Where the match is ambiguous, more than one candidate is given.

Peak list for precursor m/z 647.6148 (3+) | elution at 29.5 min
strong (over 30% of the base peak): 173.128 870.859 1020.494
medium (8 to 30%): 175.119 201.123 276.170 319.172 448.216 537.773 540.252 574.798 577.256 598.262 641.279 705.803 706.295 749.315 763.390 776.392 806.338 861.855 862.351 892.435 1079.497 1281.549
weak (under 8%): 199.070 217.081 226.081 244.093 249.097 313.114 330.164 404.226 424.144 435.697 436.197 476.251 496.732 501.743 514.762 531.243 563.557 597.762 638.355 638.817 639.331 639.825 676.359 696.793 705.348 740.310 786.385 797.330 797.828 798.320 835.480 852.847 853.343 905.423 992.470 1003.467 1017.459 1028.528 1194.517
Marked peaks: y1 at 175.12, y3 at 319.17, y4 at 448.22, y5 at 577.26, y6 at 705.35, y7 at 776.39, y8 at 905.42, y9 at 992.47, y9(2+) at 496.73, y10 at 1079.50, y10(2+) at 540.25, y11 at 1194.52, y11(2+) at 597.76, y12 at 1281.55, y12(2+) at 641.28, y13(2+) at 705.80, y14(2+) at 749.32, y15(2+) at 806.34, y16(2+) at 870.86, b2 at 201.12, b3 at 330.16, b5 at 531.24, b8 at 862.35, y13-H2O(2+) at 696.79, y14-H2O(2+) at 740.31, y15-H2O(2+) at 797.33, y15-NH3(2+) at 797.83, y16-H2O(2+) at 861.86, a2 at 173.13, internal-SE-H2O at 199.07, internal-SE at 217.08, internal-EN-H2O at 226.08, internal-EN at 244.09, y11(2+) M+1 at 598.26
Candidates, best first:
1. SIENSESDSSEAKEEGSR: 0.99
Modifications: none
Chemical formula: C74H121N23O38
Theoretical neutral mass: 1939.8243 Da
Cleavages seen: 15 of 17
Protein's organism: Homo sapiens
Measured neutral mass: 1939.823 Da

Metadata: Sample species: Homo sapiens. Sample conditions: strain: K562; treatment: none (nuclear proteome); extract: nuclear extract, FASP digest; method: label-free, UPS2 spike-in. The spectra were recorded with HCD fragmentation.